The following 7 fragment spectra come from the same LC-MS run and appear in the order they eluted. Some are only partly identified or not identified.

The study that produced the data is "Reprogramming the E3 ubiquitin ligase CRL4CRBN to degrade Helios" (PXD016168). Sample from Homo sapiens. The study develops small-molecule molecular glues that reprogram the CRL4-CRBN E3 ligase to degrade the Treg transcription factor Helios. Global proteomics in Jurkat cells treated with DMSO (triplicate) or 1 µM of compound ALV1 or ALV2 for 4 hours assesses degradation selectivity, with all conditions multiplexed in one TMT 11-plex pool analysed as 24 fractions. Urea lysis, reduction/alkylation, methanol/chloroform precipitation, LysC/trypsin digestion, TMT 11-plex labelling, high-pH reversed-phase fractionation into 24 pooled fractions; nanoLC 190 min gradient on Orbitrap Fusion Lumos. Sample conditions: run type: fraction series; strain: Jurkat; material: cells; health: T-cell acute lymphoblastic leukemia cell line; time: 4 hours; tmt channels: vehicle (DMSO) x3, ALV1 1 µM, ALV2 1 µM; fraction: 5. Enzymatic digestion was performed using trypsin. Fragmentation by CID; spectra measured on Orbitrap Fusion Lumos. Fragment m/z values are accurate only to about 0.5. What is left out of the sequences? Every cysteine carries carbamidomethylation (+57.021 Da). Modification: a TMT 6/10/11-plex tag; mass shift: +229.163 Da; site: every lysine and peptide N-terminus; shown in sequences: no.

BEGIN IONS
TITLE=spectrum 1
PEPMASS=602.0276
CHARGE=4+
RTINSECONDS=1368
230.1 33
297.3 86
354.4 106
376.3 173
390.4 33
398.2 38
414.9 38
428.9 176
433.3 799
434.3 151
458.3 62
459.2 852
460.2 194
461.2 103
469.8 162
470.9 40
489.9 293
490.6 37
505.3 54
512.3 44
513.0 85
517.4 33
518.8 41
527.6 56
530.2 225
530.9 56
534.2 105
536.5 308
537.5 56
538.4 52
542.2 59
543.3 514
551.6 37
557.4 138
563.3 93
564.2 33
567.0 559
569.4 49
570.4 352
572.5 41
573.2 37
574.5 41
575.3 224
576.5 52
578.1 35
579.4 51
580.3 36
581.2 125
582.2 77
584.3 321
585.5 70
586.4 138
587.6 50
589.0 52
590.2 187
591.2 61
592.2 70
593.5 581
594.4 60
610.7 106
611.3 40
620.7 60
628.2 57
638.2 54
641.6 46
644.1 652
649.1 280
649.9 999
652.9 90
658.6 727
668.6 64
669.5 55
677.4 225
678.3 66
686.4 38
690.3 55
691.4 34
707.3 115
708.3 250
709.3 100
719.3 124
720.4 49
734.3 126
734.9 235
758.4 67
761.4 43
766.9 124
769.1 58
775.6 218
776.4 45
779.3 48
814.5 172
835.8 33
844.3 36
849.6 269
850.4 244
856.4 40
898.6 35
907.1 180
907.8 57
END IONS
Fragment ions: 297.3 (y3++), 354.4 (y4++), 376.3 (y1+), 428.9 (b5++), 433.3 (y2+), 434.3 (y2+ M+1), 459.2 (b2+), 460.2 (b2+ M+1), 469.8 (y6++), 543.3 (b11+++), 567.0 (b12+++), 575.3 (y3-H2O+), 593.5 (y3+), 594.4 (y3+ M+1), 649.9 (y14+++), 658.6 (b14+++), 707.3 (y4+), 719.3 (b4+), 720.4 (b4+ M+1), 734.3 (b10++), 775.6 (y11++), 814.5 (b11++), 856.4 (b5+), 907.1 (b13++)
Candidate sequences:
- NDPYHPDHFN[+0.9840]CANCGK - 35%
- NDPYHPDHFNCAN[+0.9840]CGK - 25%
- N[+0.9840]DPYHPDHFNCANCGK - 20%
Localization is not certain.

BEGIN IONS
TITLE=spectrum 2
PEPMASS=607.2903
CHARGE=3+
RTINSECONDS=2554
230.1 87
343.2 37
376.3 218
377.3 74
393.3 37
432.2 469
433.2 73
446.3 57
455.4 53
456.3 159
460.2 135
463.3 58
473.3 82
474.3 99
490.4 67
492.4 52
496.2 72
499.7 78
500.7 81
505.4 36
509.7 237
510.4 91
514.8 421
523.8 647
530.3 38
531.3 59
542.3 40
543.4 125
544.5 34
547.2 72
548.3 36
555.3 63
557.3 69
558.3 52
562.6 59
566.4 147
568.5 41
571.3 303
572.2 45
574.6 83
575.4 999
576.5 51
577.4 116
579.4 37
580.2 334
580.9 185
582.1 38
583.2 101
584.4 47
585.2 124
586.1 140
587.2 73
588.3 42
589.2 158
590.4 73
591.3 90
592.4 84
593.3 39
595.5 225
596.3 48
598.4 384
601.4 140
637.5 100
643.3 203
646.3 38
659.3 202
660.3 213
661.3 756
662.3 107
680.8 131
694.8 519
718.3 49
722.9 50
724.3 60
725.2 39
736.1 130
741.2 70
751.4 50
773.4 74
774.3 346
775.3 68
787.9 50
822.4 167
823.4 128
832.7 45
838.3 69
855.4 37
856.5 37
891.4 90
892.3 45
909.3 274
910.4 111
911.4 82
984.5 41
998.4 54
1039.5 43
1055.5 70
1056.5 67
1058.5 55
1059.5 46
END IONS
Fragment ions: 432.2 (y3+), 433.2 (y3+ M+1), 456.3 (y8++), 460.2 (b2+), 499.7 (y9++), 514.8 (b7-H2O++), 523.8 (b7++), 531.3 (b3+), 547.2 (y4+), 571.3 (b8-H2O++), 580.2 (b8++), 601.4 (prec-H2O+++), 637.5 (b10++), 643.3 (y6-H2O+), 659.3 (b4+), 661.3 (y6+), 662.3 (y6+ M+1), 680.8 (y12++), 694.8 (b11++), 774.3 (y7+), 775.3 (y7+ M+1), 787.9 (b12++), 822.4 (b5+), 891.4 (b6-H2O+), 892.3 (b6-H2O+ M+1), 909.3 (b6+), 910.4 (b6+ M+1), 998.4 (y9+)
Candidate sequences:
- DDAQYSHLGGN[+0.9840]WAR - 99%
Modifications: deamidation on N11
Calculated monoisotopic mass: 1818.8488 Da
Error: +0.1 ppm
Explained intensity: 47%
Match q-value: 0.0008
Order not shown by the fragments: D1-D2, A13-R14

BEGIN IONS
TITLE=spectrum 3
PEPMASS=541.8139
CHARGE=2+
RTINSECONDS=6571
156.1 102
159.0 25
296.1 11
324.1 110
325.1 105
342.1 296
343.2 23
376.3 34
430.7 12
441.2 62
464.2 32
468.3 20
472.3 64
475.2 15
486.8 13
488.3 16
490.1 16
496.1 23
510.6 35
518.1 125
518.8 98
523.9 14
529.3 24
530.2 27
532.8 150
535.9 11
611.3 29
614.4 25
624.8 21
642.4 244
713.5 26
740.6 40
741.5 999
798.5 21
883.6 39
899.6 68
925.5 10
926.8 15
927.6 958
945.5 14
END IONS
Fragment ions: 156.1 (y1+), 159.0 (immonium W), 324.1 (y2-H2O+), 342.1 (y2+), 441.2 (y3+), 472.3 (b2+), 529.3 (b3+), 532.8 (prec-H2O++), 611.3 (y5+), 614.4 (a4+), 642.4 (b4+), 713.5 (a5+), 741.5 (b5+), 899.6 (a6+), 927.6 (b6+)
Candidate sequences:
- IEGIVWH - 85%
- LEGIVWH - 10%
The sequence fits with Ile and with Leu.
Modifications: only the fixed ones
Calculated monoisotopic mass: 1081.6123 Da
Error: +0.9 ppm
Explained intensity: 80%
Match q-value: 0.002
Order not shown by the fragments: I1-E2

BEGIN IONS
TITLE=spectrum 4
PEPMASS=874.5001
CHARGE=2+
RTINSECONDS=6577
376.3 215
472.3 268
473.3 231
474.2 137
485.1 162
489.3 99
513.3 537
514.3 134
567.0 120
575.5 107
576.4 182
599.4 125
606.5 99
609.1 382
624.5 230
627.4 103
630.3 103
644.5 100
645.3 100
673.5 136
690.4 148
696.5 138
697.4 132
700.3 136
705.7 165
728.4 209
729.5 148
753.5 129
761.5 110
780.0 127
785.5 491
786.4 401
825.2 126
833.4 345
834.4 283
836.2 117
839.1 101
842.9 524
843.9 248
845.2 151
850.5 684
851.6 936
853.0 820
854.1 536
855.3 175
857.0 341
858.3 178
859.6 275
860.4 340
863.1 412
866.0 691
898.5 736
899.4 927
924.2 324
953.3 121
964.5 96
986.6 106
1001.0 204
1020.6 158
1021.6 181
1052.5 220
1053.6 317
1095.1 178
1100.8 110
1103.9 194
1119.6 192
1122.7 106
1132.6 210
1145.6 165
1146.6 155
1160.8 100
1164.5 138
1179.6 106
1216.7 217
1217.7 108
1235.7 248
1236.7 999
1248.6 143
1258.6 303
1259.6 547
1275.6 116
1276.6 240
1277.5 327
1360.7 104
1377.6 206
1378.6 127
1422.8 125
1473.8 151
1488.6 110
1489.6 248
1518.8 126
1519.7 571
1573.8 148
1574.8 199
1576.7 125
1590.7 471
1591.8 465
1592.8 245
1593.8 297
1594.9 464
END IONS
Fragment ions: 513.3 (b3+), 514.3 (b3+ M+1), 599.4 (y5+), 627.4 (b5+), 696.5 (y6+), 728.4 (b6+), 753.5 (y7+), 785.5 (b7+), 850.5 (y8+), 898.5 (b8+), 1020.6 (y10+), 1052.5 (b10+), 1235.7 (y13+), 1573.8 (b15+)
Candidate sequences:
- PGEGGTGLPGPPLITR - 99%
Modifications: only the fixed ones
Calculated monoisotopic mass: 1746.9831 Da
Error: +1.4 ppm
Explained intensity: 16%
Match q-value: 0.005
Order not shown by the fragments: P1-E3, P12-T15

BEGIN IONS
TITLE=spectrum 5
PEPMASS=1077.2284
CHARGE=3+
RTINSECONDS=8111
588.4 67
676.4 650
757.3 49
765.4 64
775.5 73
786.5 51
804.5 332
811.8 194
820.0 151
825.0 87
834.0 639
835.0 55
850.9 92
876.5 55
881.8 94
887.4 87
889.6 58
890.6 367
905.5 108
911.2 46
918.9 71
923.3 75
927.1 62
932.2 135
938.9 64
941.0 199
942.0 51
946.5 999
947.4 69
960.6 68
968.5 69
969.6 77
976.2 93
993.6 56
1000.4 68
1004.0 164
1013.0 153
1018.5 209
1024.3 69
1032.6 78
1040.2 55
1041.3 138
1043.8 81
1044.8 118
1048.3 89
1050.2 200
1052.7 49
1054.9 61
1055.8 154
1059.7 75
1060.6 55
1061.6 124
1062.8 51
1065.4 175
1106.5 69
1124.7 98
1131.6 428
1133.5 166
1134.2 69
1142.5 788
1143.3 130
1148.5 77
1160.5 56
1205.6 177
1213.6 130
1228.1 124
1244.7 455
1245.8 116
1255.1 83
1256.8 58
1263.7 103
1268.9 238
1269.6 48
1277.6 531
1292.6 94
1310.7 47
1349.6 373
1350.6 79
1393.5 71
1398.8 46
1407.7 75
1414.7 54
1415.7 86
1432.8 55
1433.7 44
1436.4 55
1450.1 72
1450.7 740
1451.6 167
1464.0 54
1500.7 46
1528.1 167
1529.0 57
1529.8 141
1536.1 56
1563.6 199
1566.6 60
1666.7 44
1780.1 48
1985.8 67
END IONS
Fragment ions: 588.4 (b4+), 676.4 (y5+), 775.5 (y6+), 786.5 (b6-H2O+), 804.5 (b6+), 825.0 (b14-H2O++), 834.0 (b14++), 850.9 (y16++), 887.4 (b7-H2O+), 889.6 (y7+), 890.6 (b15++), 905.5 (b7+), 932.2 (b16-H2O++), 941.0 (b16++), 946.5 (y8+), 947.4 (y8+ M+1), 969.6 (b17++), 993.6 (y19++), 1004.0 (b18-H2O++), 1013.0 (b18++), 1018.5 (b8+), 1050.2 (y20++), 1061.6 (y9+), 1062.8 (y9+ M+1), 1106.5 (y21++), 1131.6 (b9+), 1133.5 (b21-H2O++), 1142.5 (b21++), 1148.5 (y10+), 1205.6 (y11+), 1213.6 (y23++), 1228.1 (b23++), 1244.7 (b10+), 1245.8 (b10+ M+1), 1268.9 (b24-H2O++), 1277.6 (b24++), 1292.6 (y12+), 1349.6 (y13+), 1350.6 (y13+ M+1), 1407.7 (b26++), 1415.7 (b12+), 1450.7 (y14+), 1451.6 (y14+ M+1), 1528.1 (b28++), 1529.8 (b13+), 1563.6 (y15+), 1985.8 (y19+)
Candidate sequences:
- TLGSTDTILIGNNHITGSGSN[+0.9840]GNVPYLQR - 98%
Modifications: deamidation on N21
Calculated monoisotopic mass: 3228.6578 Da
Error: +1.7 ppm
Explained intensity: 73%
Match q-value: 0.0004
Order not shown by the fragments: T1-S4, T5-D6, G11-N12, P25-Y26, L27-Q28

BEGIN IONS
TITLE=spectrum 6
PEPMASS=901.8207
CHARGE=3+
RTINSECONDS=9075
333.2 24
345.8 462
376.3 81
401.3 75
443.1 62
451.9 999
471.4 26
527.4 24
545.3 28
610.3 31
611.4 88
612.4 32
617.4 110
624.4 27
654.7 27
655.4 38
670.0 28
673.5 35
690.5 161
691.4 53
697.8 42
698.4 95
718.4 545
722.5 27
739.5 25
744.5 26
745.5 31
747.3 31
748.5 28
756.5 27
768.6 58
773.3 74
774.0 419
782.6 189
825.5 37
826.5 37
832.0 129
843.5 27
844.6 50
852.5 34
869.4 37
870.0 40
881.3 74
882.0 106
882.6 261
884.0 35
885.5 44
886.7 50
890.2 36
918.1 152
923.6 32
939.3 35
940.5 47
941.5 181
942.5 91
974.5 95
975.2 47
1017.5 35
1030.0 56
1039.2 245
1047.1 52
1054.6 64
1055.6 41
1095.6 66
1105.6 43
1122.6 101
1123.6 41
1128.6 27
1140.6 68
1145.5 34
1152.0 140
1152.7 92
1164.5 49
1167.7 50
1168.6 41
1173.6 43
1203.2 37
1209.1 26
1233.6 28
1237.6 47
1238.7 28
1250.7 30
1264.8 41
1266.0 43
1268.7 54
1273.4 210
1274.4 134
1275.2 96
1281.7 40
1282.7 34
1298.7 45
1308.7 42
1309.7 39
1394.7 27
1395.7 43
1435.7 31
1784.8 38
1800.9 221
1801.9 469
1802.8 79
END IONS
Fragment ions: 345.8 (y4++), 376.3 (y1+), 401.3 (b2+), 451.9 (y6++), 611.4 (b4+), 612.4 (b4+ M+1), 673.5 (y4-NH3+), 690.5 (y4+), 691.4 (y4+ M+1), 698.4 (b5+ or b11++), 825.5 (y12++), 826.5 (b6+), 882.0 (y13++), 885.5 (y6-NH3+), 923.6 (b7-H2O+), 941.5 (b7+), 942.5 (b7+ M+1), 1017.5 (y7+), 1047.1 (y16++), 1054.6 (b8+), 1055.6 (b8+ M+1), 1145.5 (y8+), 1152.0 (y18++), 1167.7 (b9+), 1168.6 (b9+ M+1), 1209.1 (y19++), 1308.7 (y9+), 1309.7 (y9+ M+1), 1395.7 (b11+), 1801.9 (b14+), 1802.8 (b14+ M+1)
Candidate sequences:
- GNPLSQDILN[+0.9840]LYQDPDGTRK - 60%
- GNPLSQDILNLYQ[+0.9840]DPDGTRK - 20%
- GNPLSQDILNLYQDPDGTRK via the M+1 peak - 10%

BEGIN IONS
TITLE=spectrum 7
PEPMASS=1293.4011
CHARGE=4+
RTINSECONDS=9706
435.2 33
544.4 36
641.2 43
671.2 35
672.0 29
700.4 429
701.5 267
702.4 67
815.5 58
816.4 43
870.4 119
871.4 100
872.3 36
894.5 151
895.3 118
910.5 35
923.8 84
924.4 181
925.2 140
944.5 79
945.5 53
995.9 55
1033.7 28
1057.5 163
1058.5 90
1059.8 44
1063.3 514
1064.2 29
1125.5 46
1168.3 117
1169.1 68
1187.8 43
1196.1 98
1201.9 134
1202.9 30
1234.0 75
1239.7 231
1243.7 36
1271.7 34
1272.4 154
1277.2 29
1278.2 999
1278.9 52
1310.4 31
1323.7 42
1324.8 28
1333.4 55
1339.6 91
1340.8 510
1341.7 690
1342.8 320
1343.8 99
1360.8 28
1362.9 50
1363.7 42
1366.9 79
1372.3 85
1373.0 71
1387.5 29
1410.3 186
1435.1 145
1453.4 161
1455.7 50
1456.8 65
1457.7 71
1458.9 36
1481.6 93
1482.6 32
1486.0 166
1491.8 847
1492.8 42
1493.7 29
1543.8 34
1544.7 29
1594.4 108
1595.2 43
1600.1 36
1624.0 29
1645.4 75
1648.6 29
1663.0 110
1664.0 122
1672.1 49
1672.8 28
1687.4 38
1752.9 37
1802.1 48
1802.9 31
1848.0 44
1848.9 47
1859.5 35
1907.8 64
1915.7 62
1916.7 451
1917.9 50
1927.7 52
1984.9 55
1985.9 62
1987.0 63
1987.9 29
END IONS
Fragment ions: 544.4 (b3+), 641.2 (b4+), 700.4 (y4+), 815.5 (y5+), 870.4 (b6+), 894.5 (b20+++), 923.8 (b21+++), 924.4 (b12++), 944.5 (y6+), 945.5 (y6+ M+1), 1057.5 (y7+), 1058.5 (y7+ M+1), 1063.3 (b25+++), 1168.3 (b27+++), 1201.9 (b28+++ or y19++), 1243.7 (y9+), 1323.7 (y10-NH3+), 1324.8 (y10-NH3+ M+1), 1340.8 (y10+), 1372.3 (b33+++), 1455.7 (y11+), 1848.0 (b12+), 1848.9 (b12+ M+1), 1984.9 (y15+), 1985.9 (y15+ M+1)
Candidate sequences:
- GQEPNDTN[+0.9840]QYLKPPSRPSPDSSESDWETLDPSVLEDPNLK - 10%
- GQEPN[+0.9840]DTNQYLKPPSRPSPDSSESDWETLDPSVLEDPNLK - 10%
- GQEPNDTNQYLKPPSRPSPDSSESDWETLDPSVLEDPNLK via the M+1 peak - 10%